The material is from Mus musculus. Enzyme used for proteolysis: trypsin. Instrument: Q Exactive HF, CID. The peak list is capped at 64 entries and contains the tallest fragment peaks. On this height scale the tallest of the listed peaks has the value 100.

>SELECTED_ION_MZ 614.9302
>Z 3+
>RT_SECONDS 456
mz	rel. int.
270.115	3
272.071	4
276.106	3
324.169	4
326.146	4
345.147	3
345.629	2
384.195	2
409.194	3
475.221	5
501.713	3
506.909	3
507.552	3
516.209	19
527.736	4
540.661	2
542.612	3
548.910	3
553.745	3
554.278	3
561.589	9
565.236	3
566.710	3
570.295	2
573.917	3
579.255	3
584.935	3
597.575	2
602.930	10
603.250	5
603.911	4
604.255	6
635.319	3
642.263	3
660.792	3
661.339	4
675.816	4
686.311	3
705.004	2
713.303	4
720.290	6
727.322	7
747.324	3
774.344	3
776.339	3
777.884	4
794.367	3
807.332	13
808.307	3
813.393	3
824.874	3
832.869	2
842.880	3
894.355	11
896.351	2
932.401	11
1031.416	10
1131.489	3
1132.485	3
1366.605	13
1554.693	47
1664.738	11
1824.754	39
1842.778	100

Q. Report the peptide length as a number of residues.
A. Residue count: 15.

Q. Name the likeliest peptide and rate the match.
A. {"C[Carbamidomethyl]QTSHVVHSSC[Carbamidomethyl]QRPC[Carbamidomethyl]": "99%"}

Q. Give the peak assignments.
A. 272.071 b2-NH3, 276.106 y2, 324.169 int SHV, 326.146 int TSH, 475.221 b8 2+, 516.209 y8 2+, 553.745 b10-NH3 2+, 561.589 y14 3+, 642.263 b11 2+, 713.303 b6, 720.290 y5, 727.322 y12 2+, 794.367 b7-H2O, 807.332 y6, 832.869 b14 2+, 894.355 y7, 932.401 b8-NH3, 1031.416 y8, 1366.605 y11, 1554.693 y13, 1664.738 b14, 1842.778 p